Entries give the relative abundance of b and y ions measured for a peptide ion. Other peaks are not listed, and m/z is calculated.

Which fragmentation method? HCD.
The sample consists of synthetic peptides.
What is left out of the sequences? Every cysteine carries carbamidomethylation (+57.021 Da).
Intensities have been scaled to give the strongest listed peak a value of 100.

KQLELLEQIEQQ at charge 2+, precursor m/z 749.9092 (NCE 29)
147.076 100 y1+
257.161 4 b2+
275.135 51 y2+
363.231 1 b6++
370.245 14 b3+
404.178 19 y3+
427.753 8 b7++
491.782 15 b8++
499.287 18 b4+
517.262 10 y4+
548.324 11 b9++
612.372 37 b5+
612.845 6 b10++
645.320 10 y5+
676.875 2 b11++
725.456 49 b6+
774.363 8 y6+
854.498 40 b7+
887.447 4 y7+
982.557 56 b8+
1000.531 4 y8+
1095.641 54 b9+
1224.683 45 b10+
1352.742 15 b11+

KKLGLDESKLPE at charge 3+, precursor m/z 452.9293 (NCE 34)
129.102 42 b2++
148.060 13 y1+
245.113 100 y2+
257.197 6 b2+
270.697 1 b5++
328.211 4 b6++
358.197 9 y3+
370.281 4 b3+
427.303 3 b4+
486.292 3 y4+
500.295 4 b9++
540.387 4 b5+
556.837 4 b10++
614.843 3 y11++
655.414 3 b6+
702.367 2 y6+
784.456 2 b7+
817.394 2 y7+
871.488 6 b8+
999.583 2 b9+

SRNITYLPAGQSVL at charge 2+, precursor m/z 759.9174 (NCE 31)
132.102 2 y1+
231.170 7 y2+
244.140 1 b2+
318.202 2 y3+
358.183 2 b3+
424.735 4 b7++
471.267 6 b4+
473.261 5 b8++
508.780 2 b9++
537.291 2 b10++
572.315 7 b5+
601.320 2 b11++
644.836 8 b12++
671.372 31 y7+
735.378 25 b6+
784.456 6 y8+
848.462 100 b7+
1016.552 15 b9+
1073.574 9 b10+
1201.632 9 b11+
1288.664 6 b12+